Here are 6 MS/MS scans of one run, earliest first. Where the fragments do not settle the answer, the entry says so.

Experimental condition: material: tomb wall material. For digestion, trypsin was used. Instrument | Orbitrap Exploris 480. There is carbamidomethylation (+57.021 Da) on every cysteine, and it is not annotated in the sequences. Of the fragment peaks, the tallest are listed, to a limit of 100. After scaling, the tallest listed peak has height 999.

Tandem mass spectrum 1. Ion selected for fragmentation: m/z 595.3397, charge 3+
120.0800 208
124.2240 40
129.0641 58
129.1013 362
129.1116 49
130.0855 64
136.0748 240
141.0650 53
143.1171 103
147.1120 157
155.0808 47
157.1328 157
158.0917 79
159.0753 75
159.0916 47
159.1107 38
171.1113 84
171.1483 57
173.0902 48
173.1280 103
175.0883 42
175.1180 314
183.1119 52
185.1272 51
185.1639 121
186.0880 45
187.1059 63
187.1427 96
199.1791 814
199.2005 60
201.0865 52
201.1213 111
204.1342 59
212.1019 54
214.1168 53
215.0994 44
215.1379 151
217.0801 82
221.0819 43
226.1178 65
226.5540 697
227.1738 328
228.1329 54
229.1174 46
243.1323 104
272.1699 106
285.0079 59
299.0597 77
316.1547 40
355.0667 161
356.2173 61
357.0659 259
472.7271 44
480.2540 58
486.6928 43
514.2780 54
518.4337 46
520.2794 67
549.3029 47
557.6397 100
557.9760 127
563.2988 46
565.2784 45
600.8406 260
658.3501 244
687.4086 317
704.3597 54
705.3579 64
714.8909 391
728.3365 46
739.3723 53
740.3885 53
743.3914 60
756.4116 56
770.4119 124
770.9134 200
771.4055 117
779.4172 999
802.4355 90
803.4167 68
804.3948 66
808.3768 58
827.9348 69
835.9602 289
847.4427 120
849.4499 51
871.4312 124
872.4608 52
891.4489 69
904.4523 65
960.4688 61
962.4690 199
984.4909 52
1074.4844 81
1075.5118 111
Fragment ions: R immonium at 129.1116, y1-NH3 at 158.0917, y1 at 175.1180, a2 at 199.1791, b2 at 227.1738, b3 at 356.2173, b9 2+ at 549.3029, y14 3+ at 557.6397, y14 3+ isotope at 557.9760, y10 2+ at 600.8406, y11 2+ at 658.3501, y6 at 687.4086, y12 2+ at 714.8909, y13-H2O 2+ at 770.4119, y13-NH3 2+ at 770.9134, y13 2+ at 779.4172, y7 at 802.4355, y14 2+ at 835.9602
Top candidate: IIELDKNRN(+0.98)NVVLSR
Conf.: 0.85
Also possible: ILELDKNRN(+0.98)NVVLSR (0.10)
The I/L forms fit the peaks equally well.
Precursor neutral mass: 1782.997 Da
Residues the ladder does not order: K6-R8, N10-S14

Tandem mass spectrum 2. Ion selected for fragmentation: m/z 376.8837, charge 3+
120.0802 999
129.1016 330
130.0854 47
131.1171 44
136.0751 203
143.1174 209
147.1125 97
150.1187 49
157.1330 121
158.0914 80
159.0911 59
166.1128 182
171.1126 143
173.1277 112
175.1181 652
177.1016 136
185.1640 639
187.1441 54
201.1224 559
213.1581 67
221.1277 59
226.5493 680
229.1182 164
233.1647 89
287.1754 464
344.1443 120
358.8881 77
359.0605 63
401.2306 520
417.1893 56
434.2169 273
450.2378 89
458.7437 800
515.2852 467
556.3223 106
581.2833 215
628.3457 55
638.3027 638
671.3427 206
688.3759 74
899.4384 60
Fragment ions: no assignments
Top candidate: no reliable match
Precursor neutral mass: 1127.629 Da

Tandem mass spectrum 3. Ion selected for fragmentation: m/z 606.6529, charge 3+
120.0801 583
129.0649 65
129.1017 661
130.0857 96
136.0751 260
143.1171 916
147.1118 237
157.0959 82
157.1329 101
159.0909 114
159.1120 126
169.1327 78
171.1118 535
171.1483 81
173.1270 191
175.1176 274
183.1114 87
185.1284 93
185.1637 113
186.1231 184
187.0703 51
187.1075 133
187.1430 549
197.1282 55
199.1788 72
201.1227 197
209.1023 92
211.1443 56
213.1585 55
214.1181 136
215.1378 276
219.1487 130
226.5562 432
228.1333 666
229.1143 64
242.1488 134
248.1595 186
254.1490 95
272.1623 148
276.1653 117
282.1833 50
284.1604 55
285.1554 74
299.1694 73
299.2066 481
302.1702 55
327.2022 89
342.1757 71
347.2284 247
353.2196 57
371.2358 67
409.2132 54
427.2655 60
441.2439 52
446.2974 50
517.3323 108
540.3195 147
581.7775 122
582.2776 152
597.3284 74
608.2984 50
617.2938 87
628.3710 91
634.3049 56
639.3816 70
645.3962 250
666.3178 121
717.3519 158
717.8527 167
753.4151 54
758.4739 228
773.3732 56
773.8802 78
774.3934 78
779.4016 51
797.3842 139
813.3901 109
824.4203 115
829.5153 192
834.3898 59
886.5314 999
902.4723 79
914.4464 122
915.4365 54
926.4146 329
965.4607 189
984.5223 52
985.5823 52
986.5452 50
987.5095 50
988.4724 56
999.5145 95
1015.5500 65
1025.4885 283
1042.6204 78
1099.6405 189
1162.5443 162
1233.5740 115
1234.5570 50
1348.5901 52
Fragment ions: Y immonium at 136.0751, a2 at 143.1171, b2 at 171.1118, y1 at 175.1176, b3-H2O at 254.1490, b3 at 272.1623, int TIS-H2O at 284.1604, int TIS at 302.1702, y9 2+ at 581.7775, y9 2+ isotope at 582.2776, y10-H2O 2+ at 608.2984, y10 2+ at 617.2938, y5 at 634.3049, y12 2+ at 717.3519, y12 2+ isotope at 717.8527, y6 at 797.3842, y14 2+ at 824.4203, y7 at 926.4146, y8 at 1025.4885, y9 at 1162.5443, y10 at 1233.5740
Top candidate: GITISIAHVEYQTE(+14.02)SR
Conf.: 0.65
Precursor neutral mass: 1816.937 Da

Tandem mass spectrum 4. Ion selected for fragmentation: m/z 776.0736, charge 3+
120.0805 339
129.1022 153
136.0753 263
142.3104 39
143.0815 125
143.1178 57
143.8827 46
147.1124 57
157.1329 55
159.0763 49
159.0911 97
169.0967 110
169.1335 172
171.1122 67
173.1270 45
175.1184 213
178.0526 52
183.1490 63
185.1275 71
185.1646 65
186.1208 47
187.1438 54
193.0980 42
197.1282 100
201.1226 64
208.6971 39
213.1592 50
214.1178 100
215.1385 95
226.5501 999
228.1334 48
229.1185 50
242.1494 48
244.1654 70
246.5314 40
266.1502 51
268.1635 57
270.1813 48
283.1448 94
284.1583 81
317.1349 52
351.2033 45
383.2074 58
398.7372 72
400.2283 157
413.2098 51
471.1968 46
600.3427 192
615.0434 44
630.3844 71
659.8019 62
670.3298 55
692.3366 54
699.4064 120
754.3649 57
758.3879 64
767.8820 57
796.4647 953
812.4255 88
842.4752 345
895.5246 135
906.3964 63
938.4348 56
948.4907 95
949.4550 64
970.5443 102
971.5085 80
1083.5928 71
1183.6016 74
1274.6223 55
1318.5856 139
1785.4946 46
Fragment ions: F immonium at 120.0805, b2 at 143.0815, y1 at 175.1184, a3 at 186.1208, b3 at 214.1178, int PVS-H2O at 266.1502, int PVS at 284.1583, y3-NH3 at 383.2074, y7 2+ at 398.7372, y3 at 400.2283, b5 at 413.2098, y5 at 600.3427, b13 2+ at 659.8019, y6 at 699.4064, y7 at 796.4647, b9 at 812.4255, y8 at 895.5246, y17-H2O 2+ at 948.4907, b13 at 1318.5856
Top candidate: AAAAQKN(+0.98)GVFDDEIVPVSIPQR
Conf.: 0.90
Precursor neutral mass: 2325.199 Da
Residues the ladder does not order: A4-Q5, K6-V9, F10-E13, S18-I19, P20-Q21

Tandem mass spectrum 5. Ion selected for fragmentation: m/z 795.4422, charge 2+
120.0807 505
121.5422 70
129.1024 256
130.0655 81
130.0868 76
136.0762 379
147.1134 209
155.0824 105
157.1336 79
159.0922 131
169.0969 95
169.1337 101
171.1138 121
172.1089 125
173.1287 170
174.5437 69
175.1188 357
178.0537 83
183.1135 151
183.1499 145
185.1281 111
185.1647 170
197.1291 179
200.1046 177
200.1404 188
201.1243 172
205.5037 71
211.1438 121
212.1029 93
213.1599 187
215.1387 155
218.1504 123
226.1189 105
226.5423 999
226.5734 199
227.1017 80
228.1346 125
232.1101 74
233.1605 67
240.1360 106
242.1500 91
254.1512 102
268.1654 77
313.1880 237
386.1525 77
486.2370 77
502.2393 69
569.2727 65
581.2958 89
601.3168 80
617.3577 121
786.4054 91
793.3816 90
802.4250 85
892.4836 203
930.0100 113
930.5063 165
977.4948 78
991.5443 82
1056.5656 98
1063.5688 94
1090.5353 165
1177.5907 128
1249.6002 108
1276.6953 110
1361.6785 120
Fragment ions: F immonium at 120.0807, y1-H2O at 129.1024, y1-NH3 at 130.0868, y1 at 147.1134, a2 at 172.1089, b2 at 200.1046, y2-H2O at 200.1404, y2-NH3 at 201.1243, y2 at 218.1504, b3 at 313.1880, b6-NH3 at 581.2958, y7 at 617.3577, y9 at 892.4836, y10 at 991.5443, y13 at 1276.6953
Top candidate: QAIVDAVFQGAATVAK as its M+1 isotope
Conf.: 0.85
Precursor neutral mass: 1588.870 Da (M+1 peak)
Residues the ladder does not order: Q1-A2, V4-A6, F8-Q9, G10-V14

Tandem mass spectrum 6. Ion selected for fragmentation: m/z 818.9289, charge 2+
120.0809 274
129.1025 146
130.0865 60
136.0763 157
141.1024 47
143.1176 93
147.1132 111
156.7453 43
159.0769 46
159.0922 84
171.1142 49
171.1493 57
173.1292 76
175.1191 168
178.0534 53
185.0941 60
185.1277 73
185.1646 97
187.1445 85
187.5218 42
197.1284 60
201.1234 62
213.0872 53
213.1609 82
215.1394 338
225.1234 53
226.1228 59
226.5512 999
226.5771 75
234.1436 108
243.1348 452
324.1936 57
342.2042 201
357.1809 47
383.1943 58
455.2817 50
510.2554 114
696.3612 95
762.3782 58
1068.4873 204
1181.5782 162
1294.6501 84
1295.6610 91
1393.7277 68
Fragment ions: F immonium at 120.0809, y1-H2O at 129.1025, y1-NH3 at 130.0865, y1 at 147.1132, int IV-CO at 185.1646, int IV at 213.1609, a2 at 215.1394, b2-H2O at 225.1234, y2 at 234.1436, b2 at 243.1348, b3-H2O at 324.1936, b3 at 342.2042, int LDQ at 357.1809, b4 at 455.2817, y4 at 510.2554, y6 at 696.3612, y9 at 1068.4873, y10 at 1181.5782, y11 at 1294.6501, y11 isotope at 1295.6610, y12 at 1393.7277
Top candidate: EIVLLDQESVFESK as its M+1 isotope
Conf.: 0.99
Precursor neutral mass: 1635.843 Da (M+1 peak)
Residues the ladder does not order: E1-I2, D6-E8, S9-V10, F11-E12